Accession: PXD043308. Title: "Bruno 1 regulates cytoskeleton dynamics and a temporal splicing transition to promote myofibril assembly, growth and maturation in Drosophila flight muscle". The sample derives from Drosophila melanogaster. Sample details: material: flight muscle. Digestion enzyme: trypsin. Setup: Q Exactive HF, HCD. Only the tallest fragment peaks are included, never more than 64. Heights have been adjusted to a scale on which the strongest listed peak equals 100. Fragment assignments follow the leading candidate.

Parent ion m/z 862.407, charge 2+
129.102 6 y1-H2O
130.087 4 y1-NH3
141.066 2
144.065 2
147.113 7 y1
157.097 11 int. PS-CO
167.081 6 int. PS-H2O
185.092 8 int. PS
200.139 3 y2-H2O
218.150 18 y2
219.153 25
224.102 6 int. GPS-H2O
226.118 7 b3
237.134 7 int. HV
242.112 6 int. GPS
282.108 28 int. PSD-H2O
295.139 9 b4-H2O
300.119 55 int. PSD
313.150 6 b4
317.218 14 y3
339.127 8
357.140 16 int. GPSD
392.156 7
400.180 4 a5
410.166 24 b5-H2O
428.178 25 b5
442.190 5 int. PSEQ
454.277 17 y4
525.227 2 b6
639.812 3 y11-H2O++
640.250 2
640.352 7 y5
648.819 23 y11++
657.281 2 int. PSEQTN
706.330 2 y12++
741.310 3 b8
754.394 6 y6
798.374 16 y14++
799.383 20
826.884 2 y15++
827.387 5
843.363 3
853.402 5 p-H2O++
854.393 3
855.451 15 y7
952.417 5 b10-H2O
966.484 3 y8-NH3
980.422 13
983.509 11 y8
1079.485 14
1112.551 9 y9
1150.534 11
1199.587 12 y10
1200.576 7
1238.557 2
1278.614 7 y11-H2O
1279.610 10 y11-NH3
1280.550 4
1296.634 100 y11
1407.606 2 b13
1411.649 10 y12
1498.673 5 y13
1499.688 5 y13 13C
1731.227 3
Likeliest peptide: AGPSDPSEQTNWHVAK
Certainty: 99%
Could also be: none in contention
Theoretical neutral mass: 1722.7962 Da
Share of listed intensity explained: 81%
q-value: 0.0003
Protein's organism: Drosophila melanogaster
Precursor neutral mass: 1722.799 Da
Order not fixed by the main ion series: none